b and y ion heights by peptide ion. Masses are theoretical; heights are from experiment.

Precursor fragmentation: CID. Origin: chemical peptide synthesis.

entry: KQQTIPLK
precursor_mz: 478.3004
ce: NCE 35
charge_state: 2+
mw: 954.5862
Mz: [147.113, 257.161, 260.197, 348.706, 357.250, 385.219, 405.248, 414.253, 470.334, 571.381, 599.351, 696.404, 699.440, 809.488, 827.499]
RelativeIntensity: [122, 73, 73, 49, 999, 49, 292, 73, 463, 171, 512, 49, 366, 439, 707]
annotation: ["y1", "b2", "y2", "b6^2", "y3", "b3", "b7^2", "y7^2", "y4", "y5", "b5", "b6", "y6", "b7", "y7"]

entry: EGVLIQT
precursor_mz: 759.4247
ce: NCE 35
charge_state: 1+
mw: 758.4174
Mz: [248.124, 286.140, 361.208, 399.224, 474.292, 512.308, 573.361, 640.366]
RelativeIntensity: [80, 80, 120, 270, 80, 999, 30, 829]
annotation: ["y2", "b3", "y3", "b4", "y4", "b5", "y5", "b6"]

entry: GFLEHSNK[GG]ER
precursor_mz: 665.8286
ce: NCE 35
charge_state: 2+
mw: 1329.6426
Mz: [205.097, 304.162, 318.181, 336.161, 442.720, 447.224, 507.242, 546.299, 563.784, 584.283, 637.318, 660.342, 671.315, 747.374, 785.358, 884.433, 1013.476, 1027.496, 1126.560, 1156.538]
RelativeIntensity: [60, 60, 100, 20, 619, 40, 170, 200, 490, 330, 200, 160, 20, 999, 40, 799, 260, 60, 30, 120]
annotation: ["b2", "y2", "b3", "b6^2", "y6^2", "b4", "y7^2", "y3", "y8^2", "b5", "y9^2", "y4", "b6", "y5", "b7", "y6", "y7", "b8", "y8", "b9"]

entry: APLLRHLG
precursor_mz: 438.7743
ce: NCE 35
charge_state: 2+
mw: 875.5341
Mz: [169.097, 189.123, 282.181, 326.182, 344.716, 354.729, 395.265, 401.258, 403.256, 482.283, 551.366, 595.367, 688.425, 708.452, 805.504]
RelativeIntensity: [70, 80, 50, 50, 130, 160, 40, 669, 999, 140, 60, 240, 210, 260, 20]
annotation: ["b2", "y2", "b3", "y3", "b6^2", "y6^2", "b4", "b7^2", "y7^2", "y4", "b5", "y5", "b6", "y6", "y7"]

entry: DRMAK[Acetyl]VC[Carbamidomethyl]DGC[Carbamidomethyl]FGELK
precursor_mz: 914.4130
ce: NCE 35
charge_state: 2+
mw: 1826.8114
Mz: [260.197, 389.239, 403.176, 446.261, 474.213, 538.237, 543.223, 593.329, 618.252, 644.318, 677.810, 691.786, 720.297, 743.387, 753.360, 778.849, 784.818, 810.381, 841.360, 856.899, 903.418, 925.408, 1018.444, 1075.466, 1085.439, 1184.507, 1235.497, 1354.613, 1382.565, 1425.650, 1439.586, 1556.691, 1568.629, 1681.713]
RelativeIntensity: [30, 20, 20, 70, 40, 40, 20, 70, 10, 180, 20, 20, 30, 210, 50, 50, 70, 819, 80, 999, 140, 50, 959, 40, 210, 110, 100, 60, 90, 50, 60, 30, 300, 100]
annotation: ["y2", "y3", "b3", "y4", "b4", "b9^2", "y9^2", "y5", "b10^2", "b5", "y11^2", "b11^2", "b12^2", "b6", "y6", "y13^2", "b13^2", "y7", "b14^2", "y14^2", "b7", "y8", "b8", "b9", "y9", "y10", "b10", "y11", "b11", "y12", "b12", "y13", "b13", "b14"]

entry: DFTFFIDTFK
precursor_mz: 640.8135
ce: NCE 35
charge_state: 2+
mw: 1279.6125
Mz: [263.103, 294.181, 312.174, 364.150, 395.229, 459.242, 510.256, 511.219, 583.300, 623.340, 658.287, 770.408, 771.371, 886.398, 917.477, 987.446, 1018.524, 1134.514]
RelativeIntensity: [200, 70, 30, 420, 170, 20, 909, 290, 40, 769, 130, 999, 539, 130, 849, 40, 669, 20]
annotation: ["b2", "y2", "y5^2", "b3", "y3", "y7^2", "y4", "b4", "y9^2", "y5", "b5", "y6", "b6", "b7", "y7", "b8", "y8", "b9"]

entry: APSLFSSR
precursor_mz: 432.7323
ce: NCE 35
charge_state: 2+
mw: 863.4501
Mz: [169.097, 248.629, 256.129, 262.151, 348.687, 349.183, 369.213, 397.214, 496.251, 516.282, 609.336, 696.367, 793.420]
RelativeIntensity: [120, 20, 60, 30, 30, 210, 130, 999, 669, 50, 150, 529, 20]
annotation: ["b2", "y4^2", "b3", "y2", "y6^2", "y3", "b4", "y7^2", "y4", "b5", "y5", "y6", "y7"]

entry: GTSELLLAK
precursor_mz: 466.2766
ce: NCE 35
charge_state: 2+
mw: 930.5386
Mz: [147.113, 159.076, 218.150, 222.663, 246.108, 279.205, 331.234, 343.726, 375.151, 387.242, 437.766, 444.318, 488.235, 557.402, 601.319, 686.445, 714.403, 773.477, 785.440]
RelativeIntensity: [120, 205, 229, 12, 24, 12, 409, 12, 169, 397, 819, 638, 169, 313, 265, 229, 277, 999, 205]
annotation: ["y1", "b2", "y2", "y4^2", "b3", "y5^2", "y3", "y6^2", "b4", "y7^2", "y8^2", "y4", "b5", "y5", "b6", "y6", "b7", "y7", "b8"]

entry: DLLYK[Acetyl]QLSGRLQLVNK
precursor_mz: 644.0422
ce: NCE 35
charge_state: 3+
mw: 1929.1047
Mz: [229.118, 261.156, 342.202, 360.224, 435.780, 464.290, 473.308, 505.266, 507.806, 530.787, 564.348, 601.367, 608.838, 628.378, 665.380, 675.371, 713.430, 714.451, 729.409, 785.951, 794.962, 803.430, 835.485, 851.504, 892.507, 916.514, 1003.546]
RelativeIntensity: [100, 20, 110, 10, 20, 250, 20, 40, 210, 90, 60, 40, 90, 170, 20, 40, 360, 70, 40, 80, 999, 20, 60, 669, 20, 50, 60]
annotation: ["b2", "y2", "b3", "y3", "y7^2", "y8^2", "y4", "b4", "y9^2", "b9^2", "y10^2", "y5", "b10^2", "y11^2", "b11^2", "b5", "y12^2", "y6", "b12^2", "b13^2", "y13^2", "b6", "b14^2", "y14^2", "b15^2", "b7", "b8"]